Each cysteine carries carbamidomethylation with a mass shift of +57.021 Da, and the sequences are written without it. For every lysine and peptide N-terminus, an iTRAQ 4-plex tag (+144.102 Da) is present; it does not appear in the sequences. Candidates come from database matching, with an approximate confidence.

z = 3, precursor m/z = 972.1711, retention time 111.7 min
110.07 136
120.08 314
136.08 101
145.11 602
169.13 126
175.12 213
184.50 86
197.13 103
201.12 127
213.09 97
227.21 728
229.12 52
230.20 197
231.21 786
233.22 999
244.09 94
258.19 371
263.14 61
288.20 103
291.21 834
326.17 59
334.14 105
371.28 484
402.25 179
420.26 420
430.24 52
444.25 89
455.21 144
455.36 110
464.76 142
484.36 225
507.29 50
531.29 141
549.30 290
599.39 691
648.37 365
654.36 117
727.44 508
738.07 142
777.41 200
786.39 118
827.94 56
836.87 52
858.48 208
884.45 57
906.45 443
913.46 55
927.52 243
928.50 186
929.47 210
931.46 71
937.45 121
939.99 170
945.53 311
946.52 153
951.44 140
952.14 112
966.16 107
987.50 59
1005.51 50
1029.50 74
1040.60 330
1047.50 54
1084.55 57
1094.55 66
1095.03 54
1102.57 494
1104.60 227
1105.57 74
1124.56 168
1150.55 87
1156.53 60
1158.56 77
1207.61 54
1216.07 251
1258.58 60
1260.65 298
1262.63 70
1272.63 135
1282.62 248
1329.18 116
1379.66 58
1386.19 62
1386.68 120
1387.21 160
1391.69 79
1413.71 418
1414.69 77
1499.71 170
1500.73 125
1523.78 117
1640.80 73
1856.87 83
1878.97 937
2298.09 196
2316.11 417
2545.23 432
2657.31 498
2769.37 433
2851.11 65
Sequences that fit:
1. ILIDQMSIFADLQGTPVEEVEEK with a sodium ion in place of a proton (+21.982 Da); the site is not settled - 0.90
From protein: DNA-directed RNA polymerase subunit alpha (rpoA, Q5F5V2) | Position in protein: 222-244 | Protein's organism: Neisseria gonorrhoeae
Peak identities:
291.21: y1+ +K
420.26: y2+ +E
549.30: y3+ +E
648.37: y4+ +V
777.41: y5+ +E
906.45: y6+ +E
1005.51: y7+ +V
1102.57: y8+ +P
1260.65: y10+ +GT
1856.87: y15+
1094.55: y18++ +MSI
2316.11: y19+ +Q
1158.56: y19++
1216.07: y20++ +D
1272.63: y21++ +I
2657.31: y22+ +L
1329.18: y22++
258.19: b1+ +I
371.28: b2+ +L
484.36: b3+ +I
599.39: b4+ +D
727.44: b5+ +Q
858.48: b6+ +M
945.53: b7+ +S
1413.71: b11+
402.25: y2-H2O+
531.29: y3-H2O+
987.50: y7-H2O+
1084.55: y8-H2O+
2298.09: y19-H2O+
927.52: b7-H2O+
928.50: b7-NH3+
1040.60: b8-H2O+
230.20: a1+
966.16: p-H2O+++
169.13: PV-CO internal
197.13: PV internal
201.12: SI internal
229.12: ID internal
244.09: DQ internal
326.17: PVE internal
455.21: PVEE internal
120.08: Imm-F
145.11: tag ion

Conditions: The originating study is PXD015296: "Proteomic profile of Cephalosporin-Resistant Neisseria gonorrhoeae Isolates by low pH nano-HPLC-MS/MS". Sampled organism(s): Neisseria gonorrhoeae. Recorded for this sample: material: cells; medium: GC agar; time: 20 h growth; extract: whole-cell lysate, tryptic peptides; itraq channels: reference strain ATCC 49226 (114) and three cephalosporin-resistant clinical isolates (115, 116, 117). Digestion enzyme: trypsin. The spectra were recorded on Q Exactive.